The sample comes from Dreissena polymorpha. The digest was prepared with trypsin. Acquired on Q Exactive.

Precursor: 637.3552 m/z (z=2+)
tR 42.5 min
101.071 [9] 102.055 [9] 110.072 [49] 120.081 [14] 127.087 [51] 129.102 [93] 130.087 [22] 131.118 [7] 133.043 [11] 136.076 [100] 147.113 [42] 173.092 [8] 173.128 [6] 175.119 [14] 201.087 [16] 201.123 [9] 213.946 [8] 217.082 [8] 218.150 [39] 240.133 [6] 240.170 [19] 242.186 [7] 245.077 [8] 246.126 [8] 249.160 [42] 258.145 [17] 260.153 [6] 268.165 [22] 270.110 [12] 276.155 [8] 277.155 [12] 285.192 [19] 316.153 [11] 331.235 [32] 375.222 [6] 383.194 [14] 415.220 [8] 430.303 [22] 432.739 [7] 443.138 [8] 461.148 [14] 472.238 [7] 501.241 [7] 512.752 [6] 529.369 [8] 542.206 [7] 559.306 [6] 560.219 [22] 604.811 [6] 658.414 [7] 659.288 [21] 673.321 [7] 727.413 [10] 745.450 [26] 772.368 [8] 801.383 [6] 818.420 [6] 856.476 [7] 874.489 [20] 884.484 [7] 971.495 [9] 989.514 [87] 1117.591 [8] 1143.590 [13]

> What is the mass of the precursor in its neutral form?
The neutral mass is 1272.696 Da, from (m/z − 1.00728) × 2.

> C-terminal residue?
K, that is, lysine.

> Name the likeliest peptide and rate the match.
LK(carb)DESEVVIAK, 0.85 / (carb)-LKDESEVVIAK, 0.05
These differ only in where the modification sits.

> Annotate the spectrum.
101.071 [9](n/a) 102.055 [9](Imm-E) 110.072 [49](n/a) 120.081 [14](n/a) 127.087 [51](n/a) 129.102 [93](y1-H2O) 130.087 [22](y1-NH3) 131.118 [7](n/a) 133.043 [11](n/a) 136.076 [100](n/a) 147.113 [42](y1) 173.092 [8](n/a) 173.128 [6](n/a) 175.119 [14](n/a) 201.087 [16](n/a) 201.123 [9](y2-NH3) 213.946 [8](n/a) 217.082 [8](n/a) 218.150 [39](y2) 240.133 [6](n/a) 240.170 [19](n/a) 242.186 [7](n/a) 245.077 [8](n/a) 246.126 [8](n/a) 249.160 [42](n/a) 258.145 [17](n/a) 260.153 [6](n/a) 268.165 [22](b2-NH3) 270.110 [12](n/a) 276.155 [8](n/a) 277.155 [12](n/a) 285.192 [19](b2) 316.153 [11](internal SEV) 331.235 [32](y3) 375.222 [6](n/a) 383.194 [14](b3-NH3) 415.220 [8](internal SEVV) 430.303 [22](y4) 432.739 [7](n/a) 443.138 [8](n/a) 461.148 [14](internal DESE) 472.238 [7](b8++) 501.241 [7](n/a) 512.752 [6](n/a) 529.369 [8](y5) 542.206 [7](n/a) 559.306 [6](n/a) 560.219 [22](n/a) 604.811 [6](n/a) 658.414 [7](y6) 659.288 [21](n/a) 673.321 [7](n/a) 727.413 [10](n/a) 745.450 [26](y7) 772.368 [8](n/a) 801.383 [6](n/a) 818.420 [6](n/a) 856.476 [7](y8-H2O) 874.489 [20](y8) 884.484 [7](n/a) 971.495 [9](n/a) 989.514 [87](y9) 1117.591 [8](n/a) 1143.590 [13](y10-NH3)

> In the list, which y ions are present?
y1, y2, y3, y4, y5, y6, y7, y8 and y9.